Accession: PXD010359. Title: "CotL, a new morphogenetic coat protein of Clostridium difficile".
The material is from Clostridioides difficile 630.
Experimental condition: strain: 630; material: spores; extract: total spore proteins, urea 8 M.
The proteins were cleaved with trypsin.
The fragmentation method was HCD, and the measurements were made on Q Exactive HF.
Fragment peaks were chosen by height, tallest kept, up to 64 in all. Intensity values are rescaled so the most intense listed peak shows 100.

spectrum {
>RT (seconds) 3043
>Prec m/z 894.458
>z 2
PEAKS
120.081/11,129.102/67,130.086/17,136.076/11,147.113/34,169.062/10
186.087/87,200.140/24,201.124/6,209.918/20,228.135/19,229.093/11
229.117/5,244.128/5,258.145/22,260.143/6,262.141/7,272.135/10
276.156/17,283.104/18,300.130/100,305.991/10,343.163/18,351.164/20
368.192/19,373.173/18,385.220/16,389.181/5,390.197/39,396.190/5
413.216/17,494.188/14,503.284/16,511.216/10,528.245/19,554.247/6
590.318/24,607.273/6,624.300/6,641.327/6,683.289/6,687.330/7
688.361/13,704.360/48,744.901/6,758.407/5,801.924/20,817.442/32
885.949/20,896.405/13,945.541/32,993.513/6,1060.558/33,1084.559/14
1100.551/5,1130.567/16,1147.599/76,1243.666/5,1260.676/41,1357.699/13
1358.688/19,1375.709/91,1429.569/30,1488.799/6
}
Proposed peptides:
* ANNIDLSDKINSLNEK, probability 99%
PTMs: none
Chemical formula: C74H126N22O29
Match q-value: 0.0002
Measured neutral mass: 1786.901 Da
Order taken from the database: A1-N2
Fragment matches: [(129.102, "y1-H2O"), (130.086, "y1-NH3"), (147.113, "y1"), (169.062, "b2-NH3"), (186.087, "b2"), (200.140, "int NI-CO"), (201.124, "int LS"), (228.135, "int NI"), (229.093, "int NN"), (229.117, "int ID"), (244.128, "int DK"), (258.145, "y2-H2O"), (272.135, "a3"), (276.156, "y2"), (283.104, "b3-NH3"), (300.130, "b3"), (343.163, "int NID"), (373.173, "y3-NH3"), (385.220, "a4"), (390.197, "y3"), (396.190, "b4-NH3"), (413.216, "b4"), (503.284, "y4"), (511.216, "b5-NH3"), (528.245, "b5"), (590.318, "y5"), (624.300, "b6-NH3"), (641.327, "b6"), (687.330, "y6-NH3"), (688.361, "y12++"), (704.360, "y6"), (744.901, "y13++"), (801.924, "y14++"), (817.442, "y7"), (885.949, "p-NH3++"), (945.541, "y8"), (1060.558, "y9"), (1084.559, "b10"), (1130.567, "y10-NH3"), (1147.599, "y10"), (1243.666, "y11-NH3"), (1260.676, "y11"), (1357.699, "y12-H2O"), (1358.688, "y12-NH3"), (1375.709, "y12"), (1488.799, "y13")]